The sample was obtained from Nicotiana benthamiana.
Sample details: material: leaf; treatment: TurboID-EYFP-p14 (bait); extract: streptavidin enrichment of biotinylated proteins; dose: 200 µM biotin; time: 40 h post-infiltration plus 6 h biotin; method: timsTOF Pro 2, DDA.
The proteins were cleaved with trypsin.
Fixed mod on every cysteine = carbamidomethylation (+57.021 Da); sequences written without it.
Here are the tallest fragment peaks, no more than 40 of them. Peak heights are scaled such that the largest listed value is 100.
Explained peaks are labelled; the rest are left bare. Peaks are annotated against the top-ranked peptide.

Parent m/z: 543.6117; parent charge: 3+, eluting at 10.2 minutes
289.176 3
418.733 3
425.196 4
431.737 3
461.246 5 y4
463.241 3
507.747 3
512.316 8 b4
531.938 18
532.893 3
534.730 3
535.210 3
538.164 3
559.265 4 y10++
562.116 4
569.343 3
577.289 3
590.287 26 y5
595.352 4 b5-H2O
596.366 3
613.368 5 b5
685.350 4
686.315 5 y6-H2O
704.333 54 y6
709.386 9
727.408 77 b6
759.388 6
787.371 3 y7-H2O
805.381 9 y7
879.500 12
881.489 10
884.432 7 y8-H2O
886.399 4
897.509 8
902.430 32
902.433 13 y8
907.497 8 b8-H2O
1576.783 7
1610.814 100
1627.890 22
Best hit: RLLETNPTNESQAR
Conf.: firm, 99%
Modifications: none | Formula: C66H113N23O25 | Calculated monoisotopic mass: 1627.8278 Da | Precursor mass error: -8.9 ppm